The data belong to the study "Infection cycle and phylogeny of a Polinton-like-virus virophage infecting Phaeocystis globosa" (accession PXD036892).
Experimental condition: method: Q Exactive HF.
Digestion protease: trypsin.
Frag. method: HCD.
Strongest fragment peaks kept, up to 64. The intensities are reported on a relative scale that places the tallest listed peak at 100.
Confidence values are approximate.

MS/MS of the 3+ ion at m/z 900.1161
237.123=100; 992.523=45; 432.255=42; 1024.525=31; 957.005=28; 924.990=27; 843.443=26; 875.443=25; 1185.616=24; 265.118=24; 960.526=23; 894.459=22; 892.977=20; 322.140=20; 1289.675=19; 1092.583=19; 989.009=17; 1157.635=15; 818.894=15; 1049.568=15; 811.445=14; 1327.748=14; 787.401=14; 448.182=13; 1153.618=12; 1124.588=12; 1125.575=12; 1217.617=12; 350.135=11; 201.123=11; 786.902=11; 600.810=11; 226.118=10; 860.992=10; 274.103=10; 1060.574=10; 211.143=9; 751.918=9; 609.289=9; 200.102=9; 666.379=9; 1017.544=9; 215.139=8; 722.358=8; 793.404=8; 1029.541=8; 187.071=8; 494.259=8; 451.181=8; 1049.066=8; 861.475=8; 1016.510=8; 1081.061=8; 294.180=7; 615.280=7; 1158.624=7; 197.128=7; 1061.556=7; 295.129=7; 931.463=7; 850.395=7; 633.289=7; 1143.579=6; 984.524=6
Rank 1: TYGESLAQVLWMVGIRPMPDSLGR and a sodium ion in place of a proton (+21.982 Da), position not fixed by the fragments
Conf.: about even
Precursor neutral mass: 2697.326 Da
Matched peaks: {"237.123": "a2", "265.118": "b2", "274.103": "internal GES", "322.140": "b3", "350.135": "internal YGE", "432.255": "y4", "451.181": "b4", "633.289": "b6-18", "818.894": "y14(2+)", "850.395": "b8", "875.443": "y15(2+)", "924.990": "y16(2+)", "931.463": "b9-18", "989.009": "y17(2+)", "1024.525": "y18(2+)", "1081.061": "y19(2+)", "1124.588": "y20(2+)", "1217.617": "y22(2+)"}